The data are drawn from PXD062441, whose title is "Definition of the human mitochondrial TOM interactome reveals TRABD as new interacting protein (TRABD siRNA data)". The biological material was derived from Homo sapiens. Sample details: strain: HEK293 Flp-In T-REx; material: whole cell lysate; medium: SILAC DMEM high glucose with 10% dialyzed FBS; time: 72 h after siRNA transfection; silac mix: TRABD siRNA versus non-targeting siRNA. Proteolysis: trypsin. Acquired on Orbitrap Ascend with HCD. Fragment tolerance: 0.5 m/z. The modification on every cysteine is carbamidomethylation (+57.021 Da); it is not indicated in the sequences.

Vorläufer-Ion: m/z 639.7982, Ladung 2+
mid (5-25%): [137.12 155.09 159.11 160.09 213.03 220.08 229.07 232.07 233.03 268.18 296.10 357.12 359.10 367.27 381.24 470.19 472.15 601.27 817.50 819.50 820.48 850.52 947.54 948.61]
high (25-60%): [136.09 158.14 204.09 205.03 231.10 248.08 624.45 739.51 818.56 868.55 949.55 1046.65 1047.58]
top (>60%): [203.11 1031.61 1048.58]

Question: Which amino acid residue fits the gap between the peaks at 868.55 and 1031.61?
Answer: Gap: 163.06 | Match: tyrosine (Y) | Residue mass: 163.06

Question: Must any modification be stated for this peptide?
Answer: Yes, a heavy SILAC label on K10.

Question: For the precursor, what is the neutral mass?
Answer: The expression (m/z − 1.00728) × 2 evaluates to 1277.582 Da.

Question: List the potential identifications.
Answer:
1. SCYEDGWLIK(+8.01) (0.99)

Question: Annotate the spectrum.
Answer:
* 136.09 = imm(Y)
* 155.09 = y1
* 159.11 = imm(W)
* 220.08 = a2
* 248.08 = b2
* 268.18 = y2
* 381.24 = y3
* 624.45 = y5
* 739.51 = y6
* 850.52 = y7-H2O
* 868.55 = y7
* 1031.61 = y8